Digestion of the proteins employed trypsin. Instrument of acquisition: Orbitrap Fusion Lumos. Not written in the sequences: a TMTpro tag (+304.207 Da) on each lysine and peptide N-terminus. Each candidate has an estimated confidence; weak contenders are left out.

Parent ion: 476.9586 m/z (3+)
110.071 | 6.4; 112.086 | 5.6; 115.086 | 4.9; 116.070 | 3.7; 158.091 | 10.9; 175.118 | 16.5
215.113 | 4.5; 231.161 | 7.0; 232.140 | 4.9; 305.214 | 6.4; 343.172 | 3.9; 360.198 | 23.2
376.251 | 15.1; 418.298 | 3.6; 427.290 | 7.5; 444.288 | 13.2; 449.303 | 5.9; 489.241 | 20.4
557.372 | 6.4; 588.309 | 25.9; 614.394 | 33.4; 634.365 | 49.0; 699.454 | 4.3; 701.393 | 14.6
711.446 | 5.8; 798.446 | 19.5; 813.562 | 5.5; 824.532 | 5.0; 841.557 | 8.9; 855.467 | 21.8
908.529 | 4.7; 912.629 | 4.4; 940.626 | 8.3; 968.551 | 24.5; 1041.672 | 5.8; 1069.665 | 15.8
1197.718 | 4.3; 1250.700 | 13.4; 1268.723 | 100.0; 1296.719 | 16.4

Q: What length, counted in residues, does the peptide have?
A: Residue count: 10.

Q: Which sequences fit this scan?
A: RLGPLVEQGR (confident)

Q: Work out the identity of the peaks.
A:
112.086  immonium R-NH3
158.091  y1-NH3
175.118  y1
215.113  y2-NH3
231.161  b1++
232.140  y2
305.214  whole tag
343.172  y3-NH3
360.198  y3
489.241  y4
557.372  b2-NH3
588.309  y5
614.394  b3-NH3
701.393  y6
711.446  b4-NH3
798.446  y7
813.562  a5
824.532  b5-NH3
841.557  b5
855.467  y8
912.629  a6
940.626  b6
968.551  y9
1041.672  a7
1069.665  b7
1197.718  b8

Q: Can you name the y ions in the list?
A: y1, y2, y3, y4, y5, y6, y7, y8 and y9.

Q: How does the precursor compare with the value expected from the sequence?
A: Computed m/z 476.9584, giving +0.4 ppm error.

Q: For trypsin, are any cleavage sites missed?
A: 1, on the C-terminal side of R1.

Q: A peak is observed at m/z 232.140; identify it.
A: Assignment for m/z 232.140: y2, i.e. the last 2 residues (GR), charge 1+.